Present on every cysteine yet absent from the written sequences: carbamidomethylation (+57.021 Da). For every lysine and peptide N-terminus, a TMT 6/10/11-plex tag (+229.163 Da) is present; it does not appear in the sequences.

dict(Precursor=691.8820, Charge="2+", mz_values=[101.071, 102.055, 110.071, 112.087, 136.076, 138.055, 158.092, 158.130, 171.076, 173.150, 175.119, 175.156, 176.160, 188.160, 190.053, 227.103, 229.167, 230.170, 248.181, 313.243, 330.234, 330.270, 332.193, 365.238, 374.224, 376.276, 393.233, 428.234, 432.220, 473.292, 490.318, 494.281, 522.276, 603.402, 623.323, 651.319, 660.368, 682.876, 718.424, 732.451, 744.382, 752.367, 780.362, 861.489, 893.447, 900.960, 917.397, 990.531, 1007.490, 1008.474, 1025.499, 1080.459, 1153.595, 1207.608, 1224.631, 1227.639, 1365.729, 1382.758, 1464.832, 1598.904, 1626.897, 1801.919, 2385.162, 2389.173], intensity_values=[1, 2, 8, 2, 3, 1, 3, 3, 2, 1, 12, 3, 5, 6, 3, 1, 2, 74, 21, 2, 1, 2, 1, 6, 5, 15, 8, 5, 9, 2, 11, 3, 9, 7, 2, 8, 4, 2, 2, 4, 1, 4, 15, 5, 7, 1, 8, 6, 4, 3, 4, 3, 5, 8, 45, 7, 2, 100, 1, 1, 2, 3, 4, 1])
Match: YEEEINK 0.99
Molecular formula: C56[13C]8H101N11[15N]2O20
Monoisotopic mass: 1381.7495 Da
Precursor mass error: -0.0 ppm
Intensity explained: 59%
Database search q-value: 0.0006
Precursor neutral mass: 1381.749 Da
Peak labels:
- 376.276: y1
- 490.318: y2
- 603.402: y3
- 732.451: y4
- 861.489: y5
- 990.531: y6
- 393.233: b1
- 522.276: b2
- 651.319: b3
- 780.362: b4
- 893.447: b5
- 1007.490: b6
- 473.292: y2-NH3
- 365.238: a1
- 494.281: a2
- 623.323: a3
- 752.367: a4
- 682.876: precursor-H2O++
- 1382.758: precursor
- 102.055: E immonium
- 136.076: Y immonium
- 230.170: tag ion

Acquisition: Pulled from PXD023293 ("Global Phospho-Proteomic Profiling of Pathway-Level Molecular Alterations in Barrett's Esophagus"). Biological source: Homo sapiens. Sample details: material: esophageal biopsy; multiplexed: Barrett's esophagus, paired adjacent normal and non-Barrett's control biopsies. Proteolysis: trypsin. Measured on Q Exactive HF-X. Multiply charged fragments may be listed at their singly charged m/z, since the data were charge-deconvoluted.